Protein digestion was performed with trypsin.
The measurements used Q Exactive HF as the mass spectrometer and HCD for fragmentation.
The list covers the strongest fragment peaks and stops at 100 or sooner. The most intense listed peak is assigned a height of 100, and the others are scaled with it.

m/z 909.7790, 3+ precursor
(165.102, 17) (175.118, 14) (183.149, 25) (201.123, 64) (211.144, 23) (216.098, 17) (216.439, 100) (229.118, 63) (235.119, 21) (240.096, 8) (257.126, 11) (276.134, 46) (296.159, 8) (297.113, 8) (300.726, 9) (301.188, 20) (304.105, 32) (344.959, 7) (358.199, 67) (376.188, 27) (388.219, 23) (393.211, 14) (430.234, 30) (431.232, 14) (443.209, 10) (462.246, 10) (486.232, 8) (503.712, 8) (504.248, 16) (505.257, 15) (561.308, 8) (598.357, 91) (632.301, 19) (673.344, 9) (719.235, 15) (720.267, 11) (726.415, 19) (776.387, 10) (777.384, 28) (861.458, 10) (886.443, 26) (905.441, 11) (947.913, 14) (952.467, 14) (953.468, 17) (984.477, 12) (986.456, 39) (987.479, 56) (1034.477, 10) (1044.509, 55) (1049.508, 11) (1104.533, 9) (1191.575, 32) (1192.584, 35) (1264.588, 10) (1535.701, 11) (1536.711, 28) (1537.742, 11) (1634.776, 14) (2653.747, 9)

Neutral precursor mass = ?
2726.315 Da, from (m/z − 1.00728) × 3.

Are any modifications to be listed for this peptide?
Yes. Reportable: carbamidomethylation on C18.

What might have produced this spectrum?
* DLFQQGAPHVVSQEFGTC(cam)QPLSGPK [near certain, 99%]

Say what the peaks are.
598.357 y6
201.123 a2
229.118 b2
987.479 y9
1044.509 y10
276.134 int. FQ
1192.584 y11 iso1
1191.575 y11
376.188 b3
886.443 y8
183.149 int. PL-28
388.219 y4
211.144 int. PL
235.119 int. PH
301.188 y3
726.415 y7
632.301 b5
216.098 int. SQ
504.248 b4
1634.776 y15
984.477 y18(2+)
1535.701 y14
257.126 int. QQ
486.232 b4-18

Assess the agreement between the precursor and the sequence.
By calculation the m/z is 909.7780, which means an error of +1.1 ppm.

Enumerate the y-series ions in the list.
y3, y4, y6, y7, y8, y9, y10, y11, y14, y15 and y18.

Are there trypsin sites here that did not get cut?
The peptide contains none.

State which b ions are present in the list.
b2, b3, b4 and b5.